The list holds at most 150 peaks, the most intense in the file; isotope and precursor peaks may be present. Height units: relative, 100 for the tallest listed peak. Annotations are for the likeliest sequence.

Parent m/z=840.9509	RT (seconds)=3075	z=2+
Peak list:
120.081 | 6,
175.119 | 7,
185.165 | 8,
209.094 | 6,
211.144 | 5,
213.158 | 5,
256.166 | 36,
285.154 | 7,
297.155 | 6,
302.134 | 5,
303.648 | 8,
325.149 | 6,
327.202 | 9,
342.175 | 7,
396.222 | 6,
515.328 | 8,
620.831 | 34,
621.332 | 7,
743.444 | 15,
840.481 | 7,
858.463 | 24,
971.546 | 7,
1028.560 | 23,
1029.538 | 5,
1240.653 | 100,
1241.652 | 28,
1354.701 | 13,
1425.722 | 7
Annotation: 175.119 y1; 515.328 y4; 743.444 y6; 858.463 y7; 971.546 y8; 1028.560 y9; 1240.653 y11; 620.831 y11^2; 1354.701 y12; 1425.722 y13; 256.166 b3; 327.202 b4; 285.154 int(VAN); 621.332 y11^2 13C; 1241.652 y11 13C
Best match: GVVANPDGLDVENLLR [0.99]
Mods: none
Calculated mass: 1679.8842 Da
Backbone bonds with an ion: 9 of 15
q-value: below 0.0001
Protein match: Glutamate dehydrogenase (RAM_06825, A0A9R0NSK4)
Location: 222-237
Protein's organism: Amycolatopsis mediterranei

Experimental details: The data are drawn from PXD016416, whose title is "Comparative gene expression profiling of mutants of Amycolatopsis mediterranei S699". The sample analysed here came from Amycolatopsis mediterranei S699. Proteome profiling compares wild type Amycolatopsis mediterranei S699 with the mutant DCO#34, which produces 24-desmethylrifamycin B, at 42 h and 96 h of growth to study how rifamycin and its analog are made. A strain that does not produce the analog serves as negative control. Recorded for this sample: material: cells. Proteins were proteolysed with trypsin. Measured on Q Exactive.